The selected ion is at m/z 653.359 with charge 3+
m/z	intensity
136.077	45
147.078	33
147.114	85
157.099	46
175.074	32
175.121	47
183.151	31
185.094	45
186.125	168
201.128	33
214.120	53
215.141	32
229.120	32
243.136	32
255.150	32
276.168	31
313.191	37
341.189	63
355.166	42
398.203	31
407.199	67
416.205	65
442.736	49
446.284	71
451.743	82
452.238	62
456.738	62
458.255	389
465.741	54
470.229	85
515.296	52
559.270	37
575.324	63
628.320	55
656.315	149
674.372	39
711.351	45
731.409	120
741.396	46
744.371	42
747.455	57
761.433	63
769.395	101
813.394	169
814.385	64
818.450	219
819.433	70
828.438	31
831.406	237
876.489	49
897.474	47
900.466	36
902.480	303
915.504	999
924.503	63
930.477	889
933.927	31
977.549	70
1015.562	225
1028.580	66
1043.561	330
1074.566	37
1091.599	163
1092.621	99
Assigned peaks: 147.114 (y1); 446.284 (y3); 575.324 (y4); 731.409 (y6); 818.450 (y7); 915.504 (y8); 458.255 (y8++); 1028.580 (y9); 175.074 (b2); 744.371 (b8); 831.406 (b9); 416.205 (b9++); 930.477 (b10); 465.741 (b10++); 1043.561 (b11); 656.315 (b7-NH3); 813.394 (b9-H2O); 814.385 (b9-NH3); 407.199 (b9-H2O++); 456.738 (b10-H2O++); 897.474 (b18-H2O++); 147.078 (a2); 902.480 (a10); 1015.562 (a11); 157.099 (int GV); 185.094 (int PS); 229.120 (int VE); 470.229 (int PSGVE)
Leading candidate: SSSGRPTASVIPSGVEWIK, probability 99%
Share of listed intensity explained: 71% | Cleavages seen: 10 of 18 | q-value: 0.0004 | Source protein: Sulfide:quinone oxidoreductase, mitochondrial (SQOR, Q9Y6N5) | Location: 97-115 | Species: Homo sapiens | Measured neutral mass: 1957.055 Da

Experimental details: Origin (species): Homo sapiens. Human proximal tubular HK-2 cells were exposed to sodium oxalate (with sodium selenite also studied) to investigate oxalate-induced injury and ferroptosis by label-free proteomics. These runs hold untreated HK-2 cells and sodium oxalate-treated cells, three replicates each. Digestion enzyme: trypsin. Precursors were fragmented using HCD; instrument: Q Exactive.